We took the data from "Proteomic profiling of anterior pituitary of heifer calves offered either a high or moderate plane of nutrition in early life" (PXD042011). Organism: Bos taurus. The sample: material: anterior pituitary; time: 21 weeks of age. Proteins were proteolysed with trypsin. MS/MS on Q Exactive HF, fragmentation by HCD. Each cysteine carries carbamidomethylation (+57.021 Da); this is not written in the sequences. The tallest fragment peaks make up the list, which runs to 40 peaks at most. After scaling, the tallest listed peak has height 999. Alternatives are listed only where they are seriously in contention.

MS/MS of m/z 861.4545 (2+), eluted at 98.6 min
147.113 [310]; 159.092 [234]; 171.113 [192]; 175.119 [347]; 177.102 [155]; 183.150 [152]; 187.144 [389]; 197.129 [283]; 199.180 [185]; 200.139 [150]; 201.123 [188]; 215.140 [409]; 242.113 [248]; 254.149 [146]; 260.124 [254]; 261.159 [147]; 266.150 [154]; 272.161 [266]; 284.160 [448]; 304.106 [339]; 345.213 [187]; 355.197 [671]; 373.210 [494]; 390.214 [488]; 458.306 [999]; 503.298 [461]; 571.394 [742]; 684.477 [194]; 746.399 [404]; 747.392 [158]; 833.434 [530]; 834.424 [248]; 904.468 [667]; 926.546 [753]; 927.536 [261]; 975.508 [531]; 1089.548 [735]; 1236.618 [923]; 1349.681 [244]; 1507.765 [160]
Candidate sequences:
- LTSALFNAASGWLGWK, 99%
Calculated mass: 1720.8937 Da
Mass error: +0.4 ppm
Matched intensity: 65%
Cleavages seen: 11 of 15
Protein: RAB3 GTPase activating non-catalytic protein subunit 2 (RAB3GAP2, A0AAA9T768)
Protein positions: 341-356
Species: Bos taurus
Residues whose order the peaks leave open: L1-T2, S3-A4, G11-W12, G14-W15
Peak assignments: 147.113 -> y(1) | 159.092 -> W immonium | 171.113 -> int. LG | 187.144 -> a(2) | 197.129 -> b(2)-H2O | 215.140 -> b(2) | 242.113 -> int. TSA-H2O | 254.149 -> int. SAL-H2O | 260.124 -> int. TSA | 261.159 -> int. LF | 272.161 -> int. SAL | 284.160 -> b(3)-H2O | 345.213 -> a(4) | 355.197 -> b(4)-H2O | 373.210 -> b(4) | 390.214 -> y(3) | 503.298 -> y(4) | 746.399 -> y(6) | 833.434 -> y(7) | 904.468 -> y(8) | 975.508 -> y(9) | 1089.548 -> y(10) | 1236.618 -> y(11) | 1507.765 -> y(14)